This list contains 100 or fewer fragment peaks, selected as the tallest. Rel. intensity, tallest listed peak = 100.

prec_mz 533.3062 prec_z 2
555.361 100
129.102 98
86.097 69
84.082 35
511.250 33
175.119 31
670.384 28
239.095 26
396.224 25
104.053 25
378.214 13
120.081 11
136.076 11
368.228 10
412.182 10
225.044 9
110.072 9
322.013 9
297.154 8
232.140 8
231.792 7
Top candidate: (pyro)-QGKVDPLIGR
Posterior probability: 0.99
Modified residues: cyclisation to pyroglutamate on the N-terminus
Mass error: +0.0 ppm
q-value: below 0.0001
From protein: ATP-dependent clp protease ATP-binding subunit ClpA (clpA, A0A0H3C9D6)
Organism: Caulobacter vibrioides
Matched peaks: y1 (175.119) | y2 (232.140) | y5 (555.361) | y6 (670.384) | b3 (297.154) | b4 (396.224) | b5 (511.250) | b4-H2O (378.214) | a4 (368.228) | imm(K-NH3) (84.082) | imm(L/I) (86.097)

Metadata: Sample source (organism): Caulobacter vibrioides. Experimental condition: strain: NA1000 derivative; material: cells; extract: anti-FLAG co-immunoprecipitation after formaldehyde crosslinking. Cleaved with trypsin. Precursors were fragmented using HCD; instrument: Q Exactive Plus.